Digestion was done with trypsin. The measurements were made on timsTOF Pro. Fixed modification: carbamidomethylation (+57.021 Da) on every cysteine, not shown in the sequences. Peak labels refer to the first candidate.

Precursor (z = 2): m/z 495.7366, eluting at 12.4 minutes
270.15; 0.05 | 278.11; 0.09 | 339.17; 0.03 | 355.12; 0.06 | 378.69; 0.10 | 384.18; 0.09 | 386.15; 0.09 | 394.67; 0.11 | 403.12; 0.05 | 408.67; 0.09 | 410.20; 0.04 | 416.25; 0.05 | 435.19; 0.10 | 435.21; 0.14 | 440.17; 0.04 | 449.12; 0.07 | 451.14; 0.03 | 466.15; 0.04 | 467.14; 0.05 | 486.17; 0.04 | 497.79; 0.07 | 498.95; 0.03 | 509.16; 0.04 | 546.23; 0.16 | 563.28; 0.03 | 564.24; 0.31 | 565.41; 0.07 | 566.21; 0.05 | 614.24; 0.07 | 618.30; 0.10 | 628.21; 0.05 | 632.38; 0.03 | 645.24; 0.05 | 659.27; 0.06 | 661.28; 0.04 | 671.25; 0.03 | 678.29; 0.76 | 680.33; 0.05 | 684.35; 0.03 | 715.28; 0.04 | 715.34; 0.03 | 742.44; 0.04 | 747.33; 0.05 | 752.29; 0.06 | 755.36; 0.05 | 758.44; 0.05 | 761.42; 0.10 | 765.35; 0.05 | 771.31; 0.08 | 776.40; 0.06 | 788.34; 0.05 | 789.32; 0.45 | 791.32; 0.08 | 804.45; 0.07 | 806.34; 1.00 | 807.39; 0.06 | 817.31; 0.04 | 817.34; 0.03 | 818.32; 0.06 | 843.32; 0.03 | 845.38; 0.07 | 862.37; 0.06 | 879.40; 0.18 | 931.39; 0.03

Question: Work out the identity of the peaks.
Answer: 435.21 (y(3)); 564.24 (y(4)); 678.29 (y(5)); 806.34 (y(6)); 546.23 (y(4)-18); 788.34 (y(6)-18); 789.32 (y(6)-17); 394.67 (y(6)-18^2+); 410.20 (b(4)-17)

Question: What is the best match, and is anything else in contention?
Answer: ALQNEEMR
P(correct): 99%

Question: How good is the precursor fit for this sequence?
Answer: The expected m/z is 495.7373, making the error -1.4 ppm.

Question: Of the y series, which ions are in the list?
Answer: y3, y4, y5 and y6.

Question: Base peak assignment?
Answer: That's y(6) at m/z 806.34, in other words the last 6 residues (QNEEMR), charge 1+.